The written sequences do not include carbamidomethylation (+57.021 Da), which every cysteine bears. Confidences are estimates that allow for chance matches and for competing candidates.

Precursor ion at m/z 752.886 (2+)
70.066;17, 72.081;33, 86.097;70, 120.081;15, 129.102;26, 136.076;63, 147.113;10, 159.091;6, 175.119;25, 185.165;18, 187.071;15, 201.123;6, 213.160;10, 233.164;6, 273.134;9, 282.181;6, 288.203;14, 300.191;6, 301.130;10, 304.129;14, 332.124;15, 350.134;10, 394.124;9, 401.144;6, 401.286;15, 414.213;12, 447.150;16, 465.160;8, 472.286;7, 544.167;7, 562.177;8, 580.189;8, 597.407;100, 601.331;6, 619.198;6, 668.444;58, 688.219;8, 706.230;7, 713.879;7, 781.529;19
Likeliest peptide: EGYDDGSLAPVLLR
Posterior probability: 0.99
Mods: none
Theoretical neutral mass: 1503.7569 Da
From protein: Cytochrome c peroxidase, mitochondrial (CCP1, Q6URB0)
Protein's organism: Cryptococcus neoformans
Observed mass: 1503.757 Da
Order not shown by the fragments: E1-G2, G6-S7, P10-V11
Peak labels: 175.119 = y1+, 288.203 = y2+, 401.286 = y3+, 597.407 = y5+, 668.444 = y6+, 781.529 = y7+, 187.071 = b2+, 350.134 = b3+, 465.160 = b4+, 580.189 = b5+, 332.124 = b3-H2O+, 447.150 = b4-H2O+, 562.177 = b5-H2O+, 619.198 = b6-H2O+, 706.230 = b7-H2O+, 185.165 = int. VL-CO, 201.123 = int. SL, 213.160 = int. VL, 282.181 = int. LAP, 394.124 = int. YDD, 70.066 = immonium P, 72.081 = immonium V, 86.097 = immonium L/I, 136.076 = immonium Y

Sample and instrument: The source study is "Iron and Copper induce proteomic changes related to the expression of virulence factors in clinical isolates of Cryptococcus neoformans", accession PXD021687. Biological source: Cryptococcus neoformans VNI. The sample: strain: clinical isolate 2807 (VNI); material: cytoplasmic protein extract of yeast cells; medium: minimal medium. Digestion was done with trypsin. The instrument was Q Exactive HF.